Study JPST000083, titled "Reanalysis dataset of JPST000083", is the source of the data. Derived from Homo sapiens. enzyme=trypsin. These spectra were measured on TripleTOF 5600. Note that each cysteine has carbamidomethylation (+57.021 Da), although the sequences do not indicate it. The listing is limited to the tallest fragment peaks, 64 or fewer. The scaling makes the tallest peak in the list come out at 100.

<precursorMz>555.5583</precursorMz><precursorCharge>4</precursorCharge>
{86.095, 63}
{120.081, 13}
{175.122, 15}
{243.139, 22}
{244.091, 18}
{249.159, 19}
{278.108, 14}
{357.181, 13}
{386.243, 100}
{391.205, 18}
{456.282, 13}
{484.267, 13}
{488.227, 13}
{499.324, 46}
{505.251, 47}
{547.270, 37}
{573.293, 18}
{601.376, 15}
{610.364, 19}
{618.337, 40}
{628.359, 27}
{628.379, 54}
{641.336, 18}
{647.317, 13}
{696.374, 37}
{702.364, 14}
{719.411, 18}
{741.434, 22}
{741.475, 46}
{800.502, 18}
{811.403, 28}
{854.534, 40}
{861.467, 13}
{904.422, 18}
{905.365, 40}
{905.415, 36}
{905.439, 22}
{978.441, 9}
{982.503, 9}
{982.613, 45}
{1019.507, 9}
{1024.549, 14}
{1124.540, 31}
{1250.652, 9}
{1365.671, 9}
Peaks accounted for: 386.24 (y4), 499.32 (y5 +I), 628.36 (y6 +E), 854.53 (y8 +LL), 982.61 (y10 +GA), 391.21 (b3 +LYN), 505.25 (b4 +N), 618.34 (b5 +I), 1124.54 (b9), 1365.67 (b12 +LGA), 610.36 (y6-H2O), 488.23 (b4-NH3), 702.36 (b6-NH3), 978.44 (b8-NH3), 249.16 (a2), 86.10 (imm. L/I), 120.08 (imm. F)
Hits:
1. LYNNITFEELGALLEIPAAK, probability 0.90
PTMs: none
Formula: C103H163N23O31
Precursor mass error: +7.0 ppm
Matched intensity: 48%
Backbone bonds with an ion: 9 of 19
From protein: COP9 signalosome complex subunit 4 (COPS4, Q9BT78)
Location: 315-334
Species: Homo sapiens
Precursor neutral mass: 2218.204 Da
Order taken from the database: L1-N3, T6-E9, G11-A12, P17-K20